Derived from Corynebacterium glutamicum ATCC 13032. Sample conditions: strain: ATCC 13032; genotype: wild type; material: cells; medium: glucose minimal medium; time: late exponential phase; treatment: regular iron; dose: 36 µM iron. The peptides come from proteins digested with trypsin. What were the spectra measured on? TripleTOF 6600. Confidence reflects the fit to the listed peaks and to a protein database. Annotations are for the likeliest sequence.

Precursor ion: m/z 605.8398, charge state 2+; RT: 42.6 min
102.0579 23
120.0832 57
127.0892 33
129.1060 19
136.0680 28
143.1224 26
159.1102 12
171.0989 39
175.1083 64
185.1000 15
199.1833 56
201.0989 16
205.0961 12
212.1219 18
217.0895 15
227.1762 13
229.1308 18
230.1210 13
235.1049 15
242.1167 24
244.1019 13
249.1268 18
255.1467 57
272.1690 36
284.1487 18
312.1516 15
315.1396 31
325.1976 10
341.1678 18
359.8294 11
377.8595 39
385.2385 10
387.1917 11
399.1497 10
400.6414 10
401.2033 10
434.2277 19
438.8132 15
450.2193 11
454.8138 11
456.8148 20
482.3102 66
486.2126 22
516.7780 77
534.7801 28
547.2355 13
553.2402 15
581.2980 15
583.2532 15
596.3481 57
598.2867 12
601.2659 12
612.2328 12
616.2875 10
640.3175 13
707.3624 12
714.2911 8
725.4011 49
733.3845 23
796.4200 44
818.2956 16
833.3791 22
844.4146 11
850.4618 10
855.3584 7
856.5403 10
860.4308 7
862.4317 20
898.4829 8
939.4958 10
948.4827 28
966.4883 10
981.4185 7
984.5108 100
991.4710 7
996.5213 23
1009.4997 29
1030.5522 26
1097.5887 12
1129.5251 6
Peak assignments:
- y9, 984.5108
- y4, 482.3102
- y5, 596.3481
- y2-NH3, 255.1467
- a2, 199.1833
- y6, 725.4011
- y7, 796.4200
- y2, 272.1690
- b2, 227.1762
- y10, 1097.5887
- b9, 939.4958
- y9-H2O, 966.4883
Sequences that fit: {"ILSTAENPLPR": 0.99}
Precursor mass error: -5.5 ppm
Share of listed intensity explained: 29%
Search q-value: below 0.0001
Precursor neutral mass: 1209.665 Da